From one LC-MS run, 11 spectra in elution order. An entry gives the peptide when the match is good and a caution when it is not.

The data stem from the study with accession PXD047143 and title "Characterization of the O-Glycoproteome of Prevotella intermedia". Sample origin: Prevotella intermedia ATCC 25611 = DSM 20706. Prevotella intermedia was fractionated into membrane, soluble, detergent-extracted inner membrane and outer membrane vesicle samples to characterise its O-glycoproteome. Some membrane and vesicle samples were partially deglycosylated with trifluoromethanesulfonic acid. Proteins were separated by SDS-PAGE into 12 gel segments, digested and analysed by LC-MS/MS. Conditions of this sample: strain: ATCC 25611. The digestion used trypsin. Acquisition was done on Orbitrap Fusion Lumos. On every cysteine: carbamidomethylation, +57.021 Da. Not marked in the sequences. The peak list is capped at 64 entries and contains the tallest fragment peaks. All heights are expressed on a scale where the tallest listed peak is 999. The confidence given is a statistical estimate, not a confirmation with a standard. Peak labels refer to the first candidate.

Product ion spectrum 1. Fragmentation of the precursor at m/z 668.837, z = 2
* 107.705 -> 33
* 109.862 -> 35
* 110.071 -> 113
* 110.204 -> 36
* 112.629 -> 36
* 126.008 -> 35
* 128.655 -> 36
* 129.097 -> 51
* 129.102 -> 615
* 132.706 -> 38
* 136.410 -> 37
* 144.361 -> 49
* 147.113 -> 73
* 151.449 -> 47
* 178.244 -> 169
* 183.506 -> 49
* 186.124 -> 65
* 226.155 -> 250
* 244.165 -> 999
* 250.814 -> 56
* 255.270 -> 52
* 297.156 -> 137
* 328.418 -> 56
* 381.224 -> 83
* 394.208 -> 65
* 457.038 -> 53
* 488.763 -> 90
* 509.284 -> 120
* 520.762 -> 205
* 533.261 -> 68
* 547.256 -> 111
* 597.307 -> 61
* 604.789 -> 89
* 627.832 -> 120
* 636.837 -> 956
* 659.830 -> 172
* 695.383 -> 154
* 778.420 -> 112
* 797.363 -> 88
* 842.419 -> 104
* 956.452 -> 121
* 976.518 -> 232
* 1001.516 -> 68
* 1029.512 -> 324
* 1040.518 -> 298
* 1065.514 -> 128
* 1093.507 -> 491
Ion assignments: [(147.113, "y1 +K"), (244.165, "y2 +P"), (381.224, "y3 +H"), (509.284, "y5 +GA"), (695.383, "y7 +SV"), (842.419, "y8 +M(+15.99)"), (1040.518, "y10 +PT"), (520.762, "y10(2+)"), (297.156, "b3 +(-18.01)-EGK"), (394.208, "b4 +P"), (956.452, "b10"), (1093.507, "b11 +H"), (547.256, "b11(2+)"), (129.102, "y1-H2O"), (226.155, "y2-H2O"), (778.420, "y8-CH4SO"), (976.518, "y10-CH4SO"), (488.763, "y10-CH4SO(2+)"), (1029.512, "b11-CH4SO"), (1065.514, "a11"), (636.837, "parent-CH4SO(2+)"), (659.830, "parent-H2O(2+)"), (186.124, "internal GK"), (110.071, "Imm-H")]
Match: (-18.01)-EGKPTM(+15.99)SVGAHPK (0.75) or something unlisted (0.25)

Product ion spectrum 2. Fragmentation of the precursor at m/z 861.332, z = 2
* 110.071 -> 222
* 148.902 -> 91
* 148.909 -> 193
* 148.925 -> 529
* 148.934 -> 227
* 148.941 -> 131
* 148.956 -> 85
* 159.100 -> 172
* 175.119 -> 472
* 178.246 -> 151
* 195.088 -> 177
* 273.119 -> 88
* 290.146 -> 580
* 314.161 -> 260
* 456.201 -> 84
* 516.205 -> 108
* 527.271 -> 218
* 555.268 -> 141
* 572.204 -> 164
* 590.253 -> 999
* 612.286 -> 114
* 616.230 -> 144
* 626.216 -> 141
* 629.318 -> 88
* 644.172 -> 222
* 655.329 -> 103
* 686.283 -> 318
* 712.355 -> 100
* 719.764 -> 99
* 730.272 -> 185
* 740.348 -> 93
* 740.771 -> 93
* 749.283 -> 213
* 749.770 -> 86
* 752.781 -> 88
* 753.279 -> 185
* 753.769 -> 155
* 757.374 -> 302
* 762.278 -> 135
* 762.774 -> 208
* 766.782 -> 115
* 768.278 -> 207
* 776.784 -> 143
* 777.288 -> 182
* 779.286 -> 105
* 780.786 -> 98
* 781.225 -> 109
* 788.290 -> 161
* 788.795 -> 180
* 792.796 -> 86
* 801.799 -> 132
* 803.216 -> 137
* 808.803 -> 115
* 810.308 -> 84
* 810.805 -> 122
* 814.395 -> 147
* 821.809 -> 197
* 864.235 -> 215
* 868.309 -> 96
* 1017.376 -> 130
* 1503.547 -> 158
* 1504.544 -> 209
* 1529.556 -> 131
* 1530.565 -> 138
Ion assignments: [(175.119, "y1 +R"), (290.146, "y2 +D"), (792.796, "y15(2+)"), (195.088, "b2 +HG"), (456.201, "b5 +FGG"), (555.268, "b6 +V"), (612.286, "b7 +G"), (740.348, "b8 +Q"), (273.119, "y2-NH3"), (314.161, "a3"), (527.271, "a6"), (712.355, "a8"), (110.071, "Imm-H")]
Match: HGFGGVGQTTHGQDDR plus an iron(III) ion in place of three protons (+52.911 Da), site not determined (0.90)

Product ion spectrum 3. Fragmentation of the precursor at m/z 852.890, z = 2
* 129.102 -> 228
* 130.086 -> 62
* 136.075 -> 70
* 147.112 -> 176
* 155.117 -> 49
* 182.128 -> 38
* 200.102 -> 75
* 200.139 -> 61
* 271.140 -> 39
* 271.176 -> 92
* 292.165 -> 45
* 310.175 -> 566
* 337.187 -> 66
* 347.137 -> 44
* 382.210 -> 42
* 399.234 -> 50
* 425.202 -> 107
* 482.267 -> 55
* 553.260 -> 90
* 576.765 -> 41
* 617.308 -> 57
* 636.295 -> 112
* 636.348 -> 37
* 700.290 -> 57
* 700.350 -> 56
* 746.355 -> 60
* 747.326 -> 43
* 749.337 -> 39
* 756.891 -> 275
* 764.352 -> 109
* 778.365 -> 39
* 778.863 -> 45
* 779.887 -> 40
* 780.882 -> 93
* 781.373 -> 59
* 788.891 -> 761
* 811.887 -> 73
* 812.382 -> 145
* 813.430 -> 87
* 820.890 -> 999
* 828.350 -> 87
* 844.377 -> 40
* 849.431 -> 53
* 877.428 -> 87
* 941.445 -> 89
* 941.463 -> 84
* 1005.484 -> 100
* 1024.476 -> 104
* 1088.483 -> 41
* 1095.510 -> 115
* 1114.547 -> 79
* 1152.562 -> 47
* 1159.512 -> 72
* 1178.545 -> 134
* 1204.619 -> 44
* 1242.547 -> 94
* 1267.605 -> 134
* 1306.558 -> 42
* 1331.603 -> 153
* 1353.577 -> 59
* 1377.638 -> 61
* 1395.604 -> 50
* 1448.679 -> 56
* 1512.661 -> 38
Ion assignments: [(147.112, "y1 +K"), (310.175, "y2 +Y"), (425.202, "y3 +D"), (553.260, "y4 +Q"), (700.290, "y5 +M(+15.99)"), (828.350, "y6 +Q"), (941.445, "y7 +I"), (1306.558, "y10 +MAM(+31.99)"), (200.139, "b2 +KA"), (271.176, "b3 +A"), (399.234, "b4 +Q"), (877.428, "b8"), (1005.484, "b9 +Q"), (576.765, "b10(2+) +M(+15.99)"), (1395.604, "b12 +QD"), (129.102, "y1-H2O"), (130.086, "y1-NH3"), (292.165, "y2-H2O"), (636.295, "y5-CH4SO"), (764.352, "y6-CH4SO"), (1242.547, "y10-CH4SO"), (182.128, "b2-H2O"), (382.210, "b4-NH3"), (1331.603, "b12-CH4SO"), (849.431, "a8"), (820.890, "parent-CH4SO(2+)"), (844.377, "parent-NH3(2+)"), (271.140, "internal AAQ"), (136.075, "Imm-Y")]
Match: KAAQMAM(+31.99)IQM(+15.99)QDYK (0.50) or KAAQM(+31.99)AMIQM(+15.99)QDYK (0.35)
The peaks do not settle the modification site.

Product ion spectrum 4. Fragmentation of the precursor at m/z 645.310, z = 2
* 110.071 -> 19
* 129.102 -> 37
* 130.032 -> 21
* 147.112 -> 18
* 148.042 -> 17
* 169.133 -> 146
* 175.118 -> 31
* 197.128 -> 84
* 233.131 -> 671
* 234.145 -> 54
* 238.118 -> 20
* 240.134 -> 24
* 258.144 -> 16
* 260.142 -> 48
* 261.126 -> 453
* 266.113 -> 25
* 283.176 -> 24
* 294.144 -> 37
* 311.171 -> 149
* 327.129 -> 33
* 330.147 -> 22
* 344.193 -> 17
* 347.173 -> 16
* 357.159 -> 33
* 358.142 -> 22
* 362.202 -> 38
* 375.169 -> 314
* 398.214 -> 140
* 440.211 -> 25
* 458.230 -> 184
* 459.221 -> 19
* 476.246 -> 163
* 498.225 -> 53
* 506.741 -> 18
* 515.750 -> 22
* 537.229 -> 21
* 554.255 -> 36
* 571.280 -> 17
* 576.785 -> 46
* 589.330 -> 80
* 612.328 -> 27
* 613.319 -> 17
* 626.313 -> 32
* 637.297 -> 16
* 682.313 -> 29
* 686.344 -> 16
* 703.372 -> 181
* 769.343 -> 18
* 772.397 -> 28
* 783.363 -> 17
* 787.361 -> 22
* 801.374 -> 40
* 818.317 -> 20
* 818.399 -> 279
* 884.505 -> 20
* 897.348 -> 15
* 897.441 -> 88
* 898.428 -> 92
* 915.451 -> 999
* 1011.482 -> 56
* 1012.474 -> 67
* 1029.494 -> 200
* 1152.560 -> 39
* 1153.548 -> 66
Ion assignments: [(147.112, "y1 +K"), (234.145, "y2 +S"), (362.202, "y3 +Q"), (476.246, "y4 +N"), (589.330, "y5 +I"), (703.372, "y6 +N"), (818.399, "y7 +N(+0.98)"), (915.451, "y8 +P"), (458.230, "y8(2+)"), (1029.494, "y9 +N"), (261.126, "b2 +M(+15.99)I"), (375.169, "b3 +N"), (129.102, "y1-H2O"), (344.193, "y3-H2O"), (459.221, "y4-NH3"), (686.344, "y6-NH3"), (801.374, "y7-NH3"), (897.441, "y8-H2O"), (898.428, "y8-NH3"), (1011.482, "y9-H2O"), (1012.474, "y9-NH3"), (506.741, "y9-NH3(2+)"), (197.128, "b2-CH4SO"), (311.171, "b3-CH4SO"), (357.159, "b3-H2O"), (358.142, "b3-NH3"), (637.297, "b6-CH4SO"), (233.131, "a2"), (347.173, "a3"), (327.129, "internal NPN(+0.98)"), (440.211, "internal INPN(+0.98)"), (554.255, "internal PN(+0.98)NIN"), (682.313, "internal PN(+0.98)NINQ")]
Match: M(+15.99)INPN(+0.98)NINQSK (0.98)
Monoisotopic mass: 1288.6082 Da
Cleavages seen: 9 of 10
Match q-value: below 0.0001

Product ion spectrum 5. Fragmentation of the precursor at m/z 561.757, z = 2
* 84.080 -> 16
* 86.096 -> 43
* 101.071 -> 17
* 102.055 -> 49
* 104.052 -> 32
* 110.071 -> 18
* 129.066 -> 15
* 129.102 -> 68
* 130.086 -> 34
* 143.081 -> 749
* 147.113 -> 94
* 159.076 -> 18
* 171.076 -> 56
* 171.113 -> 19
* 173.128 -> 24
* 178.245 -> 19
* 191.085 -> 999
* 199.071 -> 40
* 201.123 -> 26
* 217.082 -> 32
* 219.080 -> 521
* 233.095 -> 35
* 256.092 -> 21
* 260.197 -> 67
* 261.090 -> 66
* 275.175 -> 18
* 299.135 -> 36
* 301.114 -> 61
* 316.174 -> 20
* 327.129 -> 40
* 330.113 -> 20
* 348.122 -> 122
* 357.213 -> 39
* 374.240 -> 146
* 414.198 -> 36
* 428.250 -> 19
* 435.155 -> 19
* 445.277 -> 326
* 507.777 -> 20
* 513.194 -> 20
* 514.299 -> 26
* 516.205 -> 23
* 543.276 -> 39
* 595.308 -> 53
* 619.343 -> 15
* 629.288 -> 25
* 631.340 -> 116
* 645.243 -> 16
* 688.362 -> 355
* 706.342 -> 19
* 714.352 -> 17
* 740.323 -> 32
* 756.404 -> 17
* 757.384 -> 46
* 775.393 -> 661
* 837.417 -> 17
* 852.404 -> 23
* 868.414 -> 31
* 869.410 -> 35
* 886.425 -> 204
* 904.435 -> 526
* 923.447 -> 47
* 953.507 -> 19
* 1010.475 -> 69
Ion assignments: [(147.113, "y1 +K"), (260.197, "y2 +L"), (374.240, "y3 +N"), (445.277, "y4 +A"), (631.340, "y6 +AN(+0.98)"), (316.174, "y6(2+)"), (688.362, "y7 +G"), (775.393, "y8 +S"), (904.435, "y9 +E"), (219.080, "b2 +SM"), (348.122, "b3 +E"), (435.155, "b4 +S"), (129.102, "y1-H2O"), (130.086, "y1-NH3"), (357.213, "y3-NH3"), (428.250, "y4-NH3"), (543.276, "y5-NH3"), (757.384, "y8-H2O"), (886.425, "y9-H2O"), (330.113, "b3-H2O"), (191.085, "a2"), (101.071, "internal GA-CO"), (129.066, "internal GA"), (199.071, "internal ES-H2O"), (217.082, "internal ES"), (233.095, "internal ME-CO"), (261.090, "internal ME"), (301.114, "internal N(+0.98)AN"), (414.198, "internal N(+0.98)ANL"), (84.080, "Imm-K-NH3"), (86.096, "Imm-L/I"), (102.055, "Imm-E"), (104.052, "Imm-M")]
Match: SMESGAN(+0.98)ANLK (0.99)
Monoisotopic mass: 1121.5023 Da
Cleavages seen: 8 of 10
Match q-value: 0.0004

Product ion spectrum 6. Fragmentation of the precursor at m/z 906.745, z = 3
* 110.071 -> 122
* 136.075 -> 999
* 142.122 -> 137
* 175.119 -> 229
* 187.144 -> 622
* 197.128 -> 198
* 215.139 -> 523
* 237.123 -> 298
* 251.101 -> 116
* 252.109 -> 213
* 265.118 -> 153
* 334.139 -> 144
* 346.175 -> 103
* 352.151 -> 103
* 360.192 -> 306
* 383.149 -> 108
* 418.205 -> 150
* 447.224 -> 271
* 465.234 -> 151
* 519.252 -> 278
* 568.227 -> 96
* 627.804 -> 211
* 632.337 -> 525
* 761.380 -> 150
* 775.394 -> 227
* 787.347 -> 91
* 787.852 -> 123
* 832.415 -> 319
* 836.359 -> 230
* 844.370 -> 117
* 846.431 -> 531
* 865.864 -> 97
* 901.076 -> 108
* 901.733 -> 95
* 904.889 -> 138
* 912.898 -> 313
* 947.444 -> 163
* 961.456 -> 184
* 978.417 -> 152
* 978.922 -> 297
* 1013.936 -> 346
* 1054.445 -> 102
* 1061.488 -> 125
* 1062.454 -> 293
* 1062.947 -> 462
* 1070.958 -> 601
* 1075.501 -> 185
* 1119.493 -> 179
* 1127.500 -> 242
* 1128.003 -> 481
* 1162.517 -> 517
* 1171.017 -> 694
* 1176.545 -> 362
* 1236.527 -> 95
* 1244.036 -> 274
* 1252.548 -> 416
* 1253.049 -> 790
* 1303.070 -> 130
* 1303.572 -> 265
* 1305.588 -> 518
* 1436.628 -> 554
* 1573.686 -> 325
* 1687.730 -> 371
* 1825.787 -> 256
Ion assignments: [(175.119, "y1 +R"), (418.205, "y3 +NE"), (519.252, "y4 +T"), (632.337, "y5 +I"), (775.394, "y6 +E(+14.02)"), (846.431, "y7 +A"), (961.456, "y8 +D"), (1075.501, "y9 +N"), (1176.545, "y10 +T"), (1305.588, "y11 +E"), (1436.628, "y12 +M"), (1573.686, "y13 +H"), (787.347, "y13(2+)"), (1687.730, "y14 +N"), (844.370, "y14(2+)"), (912.898, "y15(2+) +H"), (978.417, "y16(2+) +M"), (1013.936, "y17(2+) +A"), (1070.958, "y18(2+) +N"), (1127.500, "y19(2+) +I"), (1171.017, "y20(2+) +S"), (1252.548, "y21(2+) +Y"), (1303.070, "y22(2+) +T"), (215.139, "b2 +LT"), (465.234, "b4 +YS"), (1062.454, "y18-NH3(2+)"), (1244.036, "y21-NH3(2+)"), (197.128, "b2-H2O"), (360.192, "b3-H2O"), (447.224, "b4-H2O"), (187.144, "a2"), (901.076, "parent-NH3(3+)"), (237.123, "internal TY-CO"), (251.101, "internal YS"), (252.109, "internal HN"), (265.118, "internal TY"), (334.139, "internal TYS-H2O"), (352.151, "internal TYS"), (383.149, "internal MHN"), (110.071, "Imm-H"), (136.075, "Imm-Y"), (787.852, "y13(2+) isotope"), (978.922, "y16(2+) isotope"), (1062.947, "y18-NH3(2+) isotope"), (1128.003, "y19(2+) isotope"), (1253.049, "y21(2+) isotope"), (1303.572, "y22(2+) isotope")]
Match: LTYSINAMHNHMETNDAE(+14.02)ITNER (0.80) or LTYSINAMHNHMETND(+14.02)AEITNER (0.05) or something unlisted (0.15)
The peaks do not settle the modification site.

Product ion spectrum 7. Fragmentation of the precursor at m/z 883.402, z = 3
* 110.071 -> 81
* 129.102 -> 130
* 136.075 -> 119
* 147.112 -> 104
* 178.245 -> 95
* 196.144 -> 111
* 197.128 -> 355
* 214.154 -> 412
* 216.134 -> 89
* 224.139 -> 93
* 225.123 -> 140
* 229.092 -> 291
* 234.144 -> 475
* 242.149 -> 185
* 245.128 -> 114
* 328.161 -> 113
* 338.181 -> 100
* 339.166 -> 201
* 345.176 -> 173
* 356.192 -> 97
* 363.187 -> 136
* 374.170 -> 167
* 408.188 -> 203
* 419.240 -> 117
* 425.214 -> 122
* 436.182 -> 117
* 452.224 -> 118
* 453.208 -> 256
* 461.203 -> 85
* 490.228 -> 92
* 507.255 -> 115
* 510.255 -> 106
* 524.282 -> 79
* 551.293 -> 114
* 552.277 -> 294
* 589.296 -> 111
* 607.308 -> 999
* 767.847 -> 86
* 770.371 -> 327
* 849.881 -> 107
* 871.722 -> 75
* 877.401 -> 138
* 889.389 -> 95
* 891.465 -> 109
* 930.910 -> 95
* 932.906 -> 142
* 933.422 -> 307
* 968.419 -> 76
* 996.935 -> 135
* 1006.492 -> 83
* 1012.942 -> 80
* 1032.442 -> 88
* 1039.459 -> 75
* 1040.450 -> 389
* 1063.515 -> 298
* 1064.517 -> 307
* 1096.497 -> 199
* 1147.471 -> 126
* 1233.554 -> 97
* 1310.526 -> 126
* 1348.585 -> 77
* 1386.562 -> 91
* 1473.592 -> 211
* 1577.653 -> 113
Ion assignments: [(147.112, "y1 +K"), (234.144, "y2 +S"), (363.187, "y3 +E"), (510.255, "y4 +F"), (607.308, "y5 +P"), (770.371, "y6 +Y"), (1096.497, "y8 +YY"), (1233.554, "y9 +H"), (1348.585, "y10 +N(+0.98)"), (1577.653, "y12 +ND"), (889.389, "y14(2+) +SL"), (932.906, "y15(2+) +S"), (968.419, "y16(2+) +A"), (996.935, "y17(2+) +G"), (1040.450, "y18(2+) +S"), (242.149, "b2 +QL"), (356.192, "b3 +N"), (129.102, "y1-H2O"), (216.134, "y2-H2O"), (345.176, "y3-H2O"), (589.296, "y5-H2O"), (224.139, "b2-H2O"), (225.123, "b2-NH3"), (338.181, "b3-H2O"), (339.166, "b3-NH3"), (452.224, "b4-H2O"), (453.208, "b4-NH3"), (551.293, "b5-H2O"), (552.277, "b5-NH3"), (767.847, "b15-H2O(2+)"), (930.910, "b17-H2O(2+)"), (1012.942, "b18-NH3(2+)"), (214.154, "a2"), (877.401, "parent-H2O(3+)"), (229.092, "internal NN"), (245.128, "internal PF"), (328.161, "internal NNV"), (374.170, "internal PFE"), (461.203, "internal PFES"), (110.071, "Imm-H"), (136.075, "Imm-Y")]
Match: QLNNVSGASSLNDN(+0.98)HYYYPFESK (0.85) or QLNNVSGASSLN(+0.98)DNHYYYPFESK (0.15)
The peaks do not settle the modification site.
Monoisotopic mass: 2647.1827 Da
Cleavages seen: 17 of 22
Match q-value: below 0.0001

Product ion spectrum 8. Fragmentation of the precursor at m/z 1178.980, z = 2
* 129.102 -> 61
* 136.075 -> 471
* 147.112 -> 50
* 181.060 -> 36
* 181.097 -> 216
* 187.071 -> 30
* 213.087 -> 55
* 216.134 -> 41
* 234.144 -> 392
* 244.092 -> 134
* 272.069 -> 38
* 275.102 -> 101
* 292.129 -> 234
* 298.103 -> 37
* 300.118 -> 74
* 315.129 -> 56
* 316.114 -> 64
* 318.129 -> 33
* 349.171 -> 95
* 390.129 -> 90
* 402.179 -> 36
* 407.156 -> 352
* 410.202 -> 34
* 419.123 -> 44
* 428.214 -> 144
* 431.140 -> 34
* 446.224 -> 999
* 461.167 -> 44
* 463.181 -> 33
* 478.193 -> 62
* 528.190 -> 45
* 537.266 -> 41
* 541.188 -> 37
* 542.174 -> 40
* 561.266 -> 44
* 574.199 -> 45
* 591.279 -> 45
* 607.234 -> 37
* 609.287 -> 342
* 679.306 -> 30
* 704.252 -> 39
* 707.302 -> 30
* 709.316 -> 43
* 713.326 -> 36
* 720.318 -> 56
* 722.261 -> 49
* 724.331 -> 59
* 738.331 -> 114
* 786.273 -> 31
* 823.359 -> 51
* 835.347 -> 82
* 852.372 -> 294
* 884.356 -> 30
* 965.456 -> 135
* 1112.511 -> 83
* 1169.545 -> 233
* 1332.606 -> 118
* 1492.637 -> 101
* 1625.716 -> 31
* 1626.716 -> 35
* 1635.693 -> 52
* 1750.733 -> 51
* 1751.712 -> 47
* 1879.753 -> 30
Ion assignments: [(147.112, "y1 +K"), (234.144, "y2 +S"), (349.171, "y3 +D"), (446.224, "y4 +P"), (609.287, "y5 +Y"), (738.331, "y6 +E"), (852.372, "y7 +N"), (965.456, "y8 +I"), (1169.545, "y10 +GF"), (1332.606, "y11 +Y"), (1492.637, "y12 +C"), (1635.693, "y13 +E(+14.02)"), (1750.733, "y14 +D"), (1879.753, "y15 +E"), (292.129, "b2 +YQ"), (407.156, "b3 +D"), (478.193, "b4 +A"), (607.234, "b5 +E"), (722.261, "b6 +D"), (129.102, "y1-H2O"), (216.134, "y2-H2O"), (428.214, "y4-H2O"), (591.279, "y5-H2O"), (720.318, "y6-H2O"), (835.347, "y7-NH3"), (275.102, "b2-NH3"), (390.129, "b3-NH3"), (461.167, "b4-NH3"), (704.252, "b6-H2O"), (187.071, "internal DA"), (213.087, "internal PD"), (244.092, "internal QD"), (298.103, "internal DAE-H2O"), (300.118, "internal PDS"), (315.129, "internal QDA"), (316.114, "internal DAE"), (419.123, "internal DE(+14.02)C"), (431.140, "internal DAED"), (463.181, "internal YPDS"), (528.190, "internal CYGF"), (136.075, "Imm-Y")]
Match: YQDAEDE(+14.02)CYGFINEYPDSK (0.90)
Monoisotopic mass: 2355.9478 Da
Cleavages seen: 16 of 18
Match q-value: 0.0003

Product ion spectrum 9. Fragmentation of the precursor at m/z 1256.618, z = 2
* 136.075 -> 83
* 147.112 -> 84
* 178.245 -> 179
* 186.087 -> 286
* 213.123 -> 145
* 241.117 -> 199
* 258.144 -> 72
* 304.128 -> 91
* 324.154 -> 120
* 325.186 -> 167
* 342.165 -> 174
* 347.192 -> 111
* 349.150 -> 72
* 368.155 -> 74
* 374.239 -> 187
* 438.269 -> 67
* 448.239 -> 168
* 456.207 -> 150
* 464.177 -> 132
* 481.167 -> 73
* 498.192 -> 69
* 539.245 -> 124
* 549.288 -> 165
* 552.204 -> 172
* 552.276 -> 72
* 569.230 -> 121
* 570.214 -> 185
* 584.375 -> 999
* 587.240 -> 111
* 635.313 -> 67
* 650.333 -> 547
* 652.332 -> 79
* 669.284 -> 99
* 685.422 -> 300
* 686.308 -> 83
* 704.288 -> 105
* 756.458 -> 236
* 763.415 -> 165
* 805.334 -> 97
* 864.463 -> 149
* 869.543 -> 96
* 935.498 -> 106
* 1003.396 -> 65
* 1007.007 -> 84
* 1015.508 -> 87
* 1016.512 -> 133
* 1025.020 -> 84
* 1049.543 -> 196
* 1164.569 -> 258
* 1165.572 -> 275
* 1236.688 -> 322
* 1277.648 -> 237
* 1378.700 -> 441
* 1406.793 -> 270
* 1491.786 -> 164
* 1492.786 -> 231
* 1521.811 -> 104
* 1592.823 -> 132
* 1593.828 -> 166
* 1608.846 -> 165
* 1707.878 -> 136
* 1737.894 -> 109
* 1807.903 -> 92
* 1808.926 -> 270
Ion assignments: none
Match: no peptide assigned

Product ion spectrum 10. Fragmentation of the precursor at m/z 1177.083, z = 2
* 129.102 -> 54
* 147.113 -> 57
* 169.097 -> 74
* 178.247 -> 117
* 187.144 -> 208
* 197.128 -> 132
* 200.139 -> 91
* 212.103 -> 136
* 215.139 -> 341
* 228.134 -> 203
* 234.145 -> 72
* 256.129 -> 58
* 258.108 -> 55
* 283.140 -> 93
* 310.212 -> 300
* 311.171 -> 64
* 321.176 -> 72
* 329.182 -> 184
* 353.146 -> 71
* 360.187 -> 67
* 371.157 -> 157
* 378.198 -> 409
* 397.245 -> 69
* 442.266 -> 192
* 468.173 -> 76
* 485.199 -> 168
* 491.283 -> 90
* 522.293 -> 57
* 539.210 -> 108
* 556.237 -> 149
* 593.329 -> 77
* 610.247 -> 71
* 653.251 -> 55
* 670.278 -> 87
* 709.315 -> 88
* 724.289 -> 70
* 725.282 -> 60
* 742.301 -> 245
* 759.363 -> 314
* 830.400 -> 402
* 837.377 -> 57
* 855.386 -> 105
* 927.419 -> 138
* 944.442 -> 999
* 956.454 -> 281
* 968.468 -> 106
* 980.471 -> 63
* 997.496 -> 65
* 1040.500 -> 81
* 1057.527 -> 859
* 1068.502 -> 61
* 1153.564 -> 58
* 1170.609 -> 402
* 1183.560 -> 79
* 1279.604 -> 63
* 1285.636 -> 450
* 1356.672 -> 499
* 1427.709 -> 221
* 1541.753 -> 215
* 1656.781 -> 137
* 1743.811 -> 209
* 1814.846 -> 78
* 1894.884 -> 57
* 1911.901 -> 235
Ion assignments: [(147.113, "y1 +K"), (234.145, "y2 +S"), (321.176, "y3 +S"), (378.198, "y4 +G"), (491.283, "y5 +I"), (759.363, "y8 +N(-17.03)GN"), (830.400, "y9 +A"), (944.442, "y10 +N"), (1057.527, "y11 +I"), (1170.609, "y12 +I"), (1285.636, "y13 +D"), (1356.672, "y14 +A"), (1427.709, "y15 +A"), (1541.753, "y16 +N"), (1656.781, "y17 +D"), (1743.811, "y18 +S"), (1814.846, "y19 +A"), (1911.901, "y20 +P"), (956.454, "y20(2+)"), (215.139, "b2 +IT"), (442.266, "b4 +IN"), (997.496, "b10"), (1183.560, "b12 +AD"), (129.102, "y1-H2O"), (360.187, "y4-H2O"), (927.419, "y10-NH3"), (1040.500, "y11-NH3"), (1894.884, "y20-NH3"), (197.128, "b2-H2O"), (310.212, "b3-H2O"), (522.293, "b5-NH3"), (593.329, "b6-NH3"), (980.471, "b10-NH3"), (1279.604, "b13-NH3"), (187.144, "a2"), (169.097, "internal PA"), (200.139, "internal IN-CO"), (212.103, "internal NP"), (228.134, "internal IN"), (256.129, "internal PAS"), (258.108, "internal AAD"), (283.140, "internal NPA"), (311.171, "internal TIN-H2O"), (329.182, "internal TIN"), (371.157, "internal PASD"), (485.199, "internal PASDN"), (556.237, "internal PASDNA")]
Match: ITINPASDNAADIINAN(-17.03)GNIGSSK (0.35) or ITINPASDNAADIINANGN(-17.03)IGSSK (0.35) or something unlisted (0.30)
The peaks do not settle the modification site.

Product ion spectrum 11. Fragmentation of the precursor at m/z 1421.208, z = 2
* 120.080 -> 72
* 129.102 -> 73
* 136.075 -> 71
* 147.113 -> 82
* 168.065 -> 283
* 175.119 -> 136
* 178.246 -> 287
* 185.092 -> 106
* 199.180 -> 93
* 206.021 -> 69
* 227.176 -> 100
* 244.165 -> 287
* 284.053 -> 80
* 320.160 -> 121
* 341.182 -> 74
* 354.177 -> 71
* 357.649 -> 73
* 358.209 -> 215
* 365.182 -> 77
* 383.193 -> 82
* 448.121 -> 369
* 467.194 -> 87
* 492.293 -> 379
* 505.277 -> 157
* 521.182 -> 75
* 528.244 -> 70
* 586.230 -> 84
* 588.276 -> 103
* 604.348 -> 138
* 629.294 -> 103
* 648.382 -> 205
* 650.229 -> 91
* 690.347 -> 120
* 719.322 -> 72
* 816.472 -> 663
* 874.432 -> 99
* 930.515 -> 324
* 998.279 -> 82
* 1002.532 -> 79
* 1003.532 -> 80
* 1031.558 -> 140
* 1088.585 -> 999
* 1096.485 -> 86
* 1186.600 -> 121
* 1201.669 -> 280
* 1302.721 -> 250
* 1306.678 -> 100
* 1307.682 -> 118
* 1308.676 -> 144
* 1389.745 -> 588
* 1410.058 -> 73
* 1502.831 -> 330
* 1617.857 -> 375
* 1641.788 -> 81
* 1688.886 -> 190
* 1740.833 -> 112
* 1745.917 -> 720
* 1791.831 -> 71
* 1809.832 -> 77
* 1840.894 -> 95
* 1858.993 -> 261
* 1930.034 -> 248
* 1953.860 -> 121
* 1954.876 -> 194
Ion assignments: none
Match: unidentified